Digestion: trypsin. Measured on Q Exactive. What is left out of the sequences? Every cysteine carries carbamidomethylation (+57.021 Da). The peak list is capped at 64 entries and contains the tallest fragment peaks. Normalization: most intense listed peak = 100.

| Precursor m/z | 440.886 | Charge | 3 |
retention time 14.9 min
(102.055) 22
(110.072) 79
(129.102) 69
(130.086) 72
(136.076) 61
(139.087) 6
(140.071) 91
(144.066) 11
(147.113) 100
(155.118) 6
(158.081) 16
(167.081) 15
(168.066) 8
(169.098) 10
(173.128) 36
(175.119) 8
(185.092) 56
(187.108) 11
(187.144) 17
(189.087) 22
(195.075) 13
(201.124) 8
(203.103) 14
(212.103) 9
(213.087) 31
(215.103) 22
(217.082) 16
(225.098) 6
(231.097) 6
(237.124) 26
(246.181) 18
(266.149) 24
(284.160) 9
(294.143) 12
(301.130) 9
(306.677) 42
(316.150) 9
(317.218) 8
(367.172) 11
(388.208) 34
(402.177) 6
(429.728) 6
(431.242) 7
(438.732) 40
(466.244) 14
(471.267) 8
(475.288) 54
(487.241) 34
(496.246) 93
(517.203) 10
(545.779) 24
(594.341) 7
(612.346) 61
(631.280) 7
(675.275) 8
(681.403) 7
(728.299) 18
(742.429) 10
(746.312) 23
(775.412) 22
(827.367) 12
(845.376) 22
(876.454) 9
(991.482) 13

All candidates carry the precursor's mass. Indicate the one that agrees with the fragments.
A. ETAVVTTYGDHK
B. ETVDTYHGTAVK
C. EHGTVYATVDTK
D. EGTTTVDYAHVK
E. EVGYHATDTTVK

Best fit: B
b and y ions matched to peaks: 3 for A, 14 for B, 1 for C, 2 for D and 2 for E.

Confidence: almost certain
Marked peaks: 102.055 is a1+; 110.072 is imm H; 129.102 is y1-H2O+; 130.086 is y1-NH3+; 136.076 is imm Y; 147.113 is y1+; 187.108 is int(VD-CO); 189.087 is int(DT-CO); 201.124 is y4-NH3++; 203.103 is a2+; 213.087 is b2-H2O+; 215.103 is int(VD); 217.082 is int(DT); 231.097 is b2+; 246.181 is y2+; 301.130 is int(YH); 306.677 is y6++; 316.150 is int(TVD); 317.218 is y3+; 367.172 is int(HGTA); 388.208 is y7++; 402.177 is int(TYH); 429.728 is y8-H2O++; 438.732 is y8++; 475.288 is y5+; 487.241 is y9-H2O++; 496.246 is y9++; 517.203 is int(DTYH); 545.779 is y10++; 594.341 is y6-H2O+; 612.346 is y6+; 775.412 is y7+; 876.454 is y8+; 991.482 is y9+